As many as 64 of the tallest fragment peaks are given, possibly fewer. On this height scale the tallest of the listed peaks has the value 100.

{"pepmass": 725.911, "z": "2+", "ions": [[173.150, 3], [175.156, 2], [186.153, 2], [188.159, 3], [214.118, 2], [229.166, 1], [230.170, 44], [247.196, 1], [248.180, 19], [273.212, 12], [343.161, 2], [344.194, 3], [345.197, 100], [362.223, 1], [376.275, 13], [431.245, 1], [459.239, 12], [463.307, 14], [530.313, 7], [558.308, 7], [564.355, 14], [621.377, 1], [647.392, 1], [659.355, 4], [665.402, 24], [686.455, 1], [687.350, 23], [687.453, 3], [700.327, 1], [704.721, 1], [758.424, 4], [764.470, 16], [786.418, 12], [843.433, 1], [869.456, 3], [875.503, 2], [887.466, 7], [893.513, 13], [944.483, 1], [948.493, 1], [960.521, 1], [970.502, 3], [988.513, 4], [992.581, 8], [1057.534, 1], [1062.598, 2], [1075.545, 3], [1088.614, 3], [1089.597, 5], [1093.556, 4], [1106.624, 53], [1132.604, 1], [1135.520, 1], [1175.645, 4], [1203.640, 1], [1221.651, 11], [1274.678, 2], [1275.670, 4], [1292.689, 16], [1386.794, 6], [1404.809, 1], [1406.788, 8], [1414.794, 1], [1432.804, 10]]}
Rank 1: [TMT6plex]-N[Deamidated]NVEVTTSK[TMT6plex]
Chance of being right: 99%
Not ruled out: nothing close
Mods: a TMT 6/10/11-plex tag on the N-terminus, deamidation on N1 and a TMT 6/10/11-plex tag on K9 | Elemental formula: C56[13C]8H109N13[15N]2O22 | Explained intensity: 75% | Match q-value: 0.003 | Stretches of unproven order: none
Assigned peaks: 214.118 internal NV; 230.170 cleaved tag; 343.161 internal NVE; 345.197 b1; 376.275 y1; 431.245 a2; 459.239 b2; 463.307 y2; 530.313 a3; 558.308 b3; 564.355 y3; 647.392 y4-H2O; 659.355 a4; 665.402 y4; 687.350 b4; 758.424 a5; 764.470 y5; 786.418 b5; 869.456 b6-H2O; 875.503 y6-H2O; 887.466 b6; 893.513 y6; 960.521 a7; 970.502 b7-H2O; 988.513 b7; 992.581 y7; 1057.534 b8-H2O; 1075.545 b8; 1088.614 y8-H2O; 1089.597 y8-NH3; 1106.624 y8

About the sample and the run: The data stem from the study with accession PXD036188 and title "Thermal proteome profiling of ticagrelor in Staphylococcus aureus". Sample origin: Staphylococcus aureus. Proteolysis: trypsin. Instrument = Q Exactive.